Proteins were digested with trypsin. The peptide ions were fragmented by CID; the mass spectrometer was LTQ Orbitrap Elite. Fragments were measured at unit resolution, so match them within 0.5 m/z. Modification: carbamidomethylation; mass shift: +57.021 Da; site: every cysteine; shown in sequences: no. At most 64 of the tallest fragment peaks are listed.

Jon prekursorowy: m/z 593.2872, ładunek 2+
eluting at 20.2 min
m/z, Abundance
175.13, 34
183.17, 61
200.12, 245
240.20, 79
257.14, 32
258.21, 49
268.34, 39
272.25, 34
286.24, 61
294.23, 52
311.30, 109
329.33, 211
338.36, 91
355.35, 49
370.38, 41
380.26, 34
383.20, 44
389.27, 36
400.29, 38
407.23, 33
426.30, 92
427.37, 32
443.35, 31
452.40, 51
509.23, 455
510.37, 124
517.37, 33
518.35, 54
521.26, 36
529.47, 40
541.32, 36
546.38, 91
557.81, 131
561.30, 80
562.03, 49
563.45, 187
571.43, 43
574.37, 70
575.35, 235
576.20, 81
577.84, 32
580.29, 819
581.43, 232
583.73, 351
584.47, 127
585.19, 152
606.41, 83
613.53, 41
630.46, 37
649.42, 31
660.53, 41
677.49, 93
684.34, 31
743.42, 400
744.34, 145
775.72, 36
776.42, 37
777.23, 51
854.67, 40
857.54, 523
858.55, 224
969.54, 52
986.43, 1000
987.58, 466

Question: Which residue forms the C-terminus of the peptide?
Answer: R (arginine).

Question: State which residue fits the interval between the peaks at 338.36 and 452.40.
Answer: Observed difference: 114.04. Matching residue: asparagine (N). Residue mass: 114.04.

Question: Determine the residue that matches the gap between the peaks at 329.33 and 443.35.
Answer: With a residue mass of 114.04, asparagine (N) matches the gap of 114.02.

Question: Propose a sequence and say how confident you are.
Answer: AKENYAGNYR (prob. 99%)

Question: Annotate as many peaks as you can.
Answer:
175.13	y1+
183.17	b2-NH3+
200.12	b2+
311.30	b3-H2O+
329.33	b3+
338.36	y2+
426.30	b4-NH3+
427.37	b4-NH3+ isotope
443.35	b4+
452.40	y3+
509.23	y4+
510.37	y4+ isotope
557.81	y9++
563.45	y5-NH3+
580.29	y5+
581.43	y5+ isotope
584.47	prec-H2O++
585.19	prec-NH3++
606.41	b5+
649.42	a6+
660.53	b6-NH3+
677.49	b6+
743.42	y6+
744.34	y6+ isotope
857.54	y7+
858.55	y7+ isotope
969.54	y8-NH3+
986.43	y8+
987.58	y8+ isotope

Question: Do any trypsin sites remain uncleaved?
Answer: The sequence shows 1: after K2.

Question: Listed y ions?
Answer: y1, y2, y3, y4, y5, y6, y7, y8 and y9.

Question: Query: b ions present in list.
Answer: b2, b3, b4, b5 and b6.

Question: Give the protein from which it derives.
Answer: Myosin-binding protein C, slow-type (Mybpc1, A0A571BEN1), residues 119 to 128.